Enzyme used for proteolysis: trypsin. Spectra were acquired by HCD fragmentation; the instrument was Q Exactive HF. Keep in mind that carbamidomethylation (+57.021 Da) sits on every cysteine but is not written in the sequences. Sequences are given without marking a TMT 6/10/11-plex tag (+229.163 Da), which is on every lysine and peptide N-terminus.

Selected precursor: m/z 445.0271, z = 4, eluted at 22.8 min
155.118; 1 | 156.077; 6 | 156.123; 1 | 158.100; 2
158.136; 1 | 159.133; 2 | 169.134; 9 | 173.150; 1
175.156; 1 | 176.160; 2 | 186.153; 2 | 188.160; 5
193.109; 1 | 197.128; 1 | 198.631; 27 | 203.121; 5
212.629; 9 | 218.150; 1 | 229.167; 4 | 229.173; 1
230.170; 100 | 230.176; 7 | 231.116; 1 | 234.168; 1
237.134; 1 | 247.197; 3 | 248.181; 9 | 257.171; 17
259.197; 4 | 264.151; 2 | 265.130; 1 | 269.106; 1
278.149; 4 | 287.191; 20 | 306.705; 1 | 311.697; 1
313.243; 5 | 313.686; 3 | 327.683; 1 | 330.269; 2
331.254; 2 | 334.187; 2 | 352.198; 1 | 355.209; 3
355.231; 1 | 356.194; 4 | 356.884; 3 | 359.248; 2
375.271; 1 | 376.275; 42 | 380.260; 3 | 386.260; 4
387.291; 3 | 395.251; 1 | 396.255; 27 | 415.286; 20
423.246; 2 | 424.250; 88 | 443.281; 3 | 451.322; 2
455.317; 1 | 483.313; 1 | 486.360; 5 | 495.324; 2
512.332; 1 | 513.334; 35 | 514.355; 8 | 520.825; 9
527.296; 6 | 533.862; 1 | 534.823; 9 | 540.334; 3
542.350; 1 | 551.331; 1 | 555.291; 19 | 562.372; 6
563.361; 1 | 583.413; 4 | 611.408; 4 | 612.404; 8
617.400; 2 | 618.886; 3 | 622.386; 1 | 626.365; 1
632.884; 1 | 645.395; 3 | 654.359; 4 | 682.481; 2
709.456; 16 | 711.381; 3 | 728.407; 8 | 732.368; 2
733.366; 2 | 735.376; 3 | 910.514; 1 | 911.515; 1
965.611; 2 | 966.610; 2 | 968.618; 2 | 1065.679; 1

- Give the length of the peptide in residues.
  A total of 10 residues.

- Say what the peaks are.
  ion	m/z
y(1) +K	376.275
y(2) +H	513.334
y(2) 2+	257.171
y(3) +V	612.404
y(3) 2+	306.705
y(4) +P	709.456
y(4) 2+	355.231
y(5) 2+ +K	533.862
y(6) 2+ +G	562.372
b(1) +G	287.191
b(2) +H	424.250
b(2) 2+	212.629
b(3) +M	555.291
b(3) 2+	278.149
b(4) +V	654.359
b(4) 2+	327.683
b(5) +G	711.381
b(5) 2+	356.194
b(6) 2+ +K	534.823
b(6) 3+	356.884
b(8) 2+ +PV	632.884
y(1)-NH3	359.248
y(2)-H2O	495.324
a(1)	259.197
a(2)	396.255
a(3)	527.296
a(4)	626.365
int. PV-CO	169.134
int. PV	197.128
int. MV-CO	203.121
int. MV	231.116
int. VH	237.134
int. HM	269.106
int. PVH	334.187
int. GK-CO	387.291
int. GK	415.286
int. KP	455.317
int. VGK	514.355
int. VGKP	611.408
int. MVGK	645.395
whole tag	230.170

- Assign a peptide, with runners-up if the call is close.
  GHMVGKPVHK (secure, 99%)

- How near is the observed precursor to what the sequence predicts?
  Theoretical m/z = 445.0273, thus error = -0.5 ppm.

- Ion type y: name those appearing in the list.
  y1, y2, y3, y4, y5 and y6.

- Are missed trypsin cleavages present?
  No site was missed.